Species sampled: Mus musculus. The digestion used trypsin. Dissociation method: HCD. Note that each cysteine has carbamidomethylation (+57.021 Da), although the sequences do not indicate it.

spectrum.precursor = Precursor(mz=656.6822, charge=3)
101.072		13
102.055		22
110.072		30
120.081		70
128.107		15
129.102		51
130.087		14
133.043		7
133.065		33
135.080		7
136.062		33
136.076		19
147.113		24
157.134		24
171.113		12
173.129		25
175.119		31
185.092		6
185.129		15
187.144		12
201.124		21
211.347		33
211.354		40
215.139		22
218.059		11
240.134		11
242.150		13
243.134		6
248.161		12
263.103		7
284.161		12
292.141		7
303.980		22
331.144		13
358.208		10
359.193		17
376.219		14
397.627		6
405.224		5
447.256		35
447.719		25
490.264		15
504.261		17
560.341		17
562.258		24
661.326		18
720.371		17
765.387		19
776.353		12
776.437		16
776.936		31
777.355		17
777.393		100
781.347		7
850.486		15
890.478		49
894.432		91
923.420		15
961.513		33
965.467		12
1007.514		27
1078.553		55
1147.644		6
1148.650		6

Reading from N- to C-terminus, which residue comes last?
Lysine, K.

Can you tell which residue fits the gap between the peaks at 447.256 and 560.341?
gap=113.085; residue=leucine or isoleucine (L/I); residue mass=113.084

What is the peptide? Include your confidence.
1. LTVHEGQELALGCLAQTK 99%

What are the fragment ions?
777.393: y7
894.432: b8
1078.553: b10
129.102: y1-18
890.478: y8
447.256: y4
961.513: y9
110.072: imm H
1007.514: b9
447.719: b8^2
173.129: TV-28 internal
147.113: y1
157.134: LA-28 internal
215.139: b2
102.055: imm E
201.124: TV internal
765.387: b7
560.341: y5
359.193: y3-17
720.371: y6
504.261: b9^2
185.129: LA internal
130.087: y1-17
376.219: y3
331.144: LGC internal
101.072: imm Q
242.150: ALG internal
171.113: LG internal
187.144: a2
248.161: y2
218.059: GC internal
358.208: y3-18
133.043: imm C(cam)
243.134: EL internal
Further peaks fit a co-eluting peptide: GTGGVDTAAVGGVFDVSNADR/3 at m/z 655.65, with y1 175.119, y5 562.258, y6 661.326, y7 776.353, y8 923.420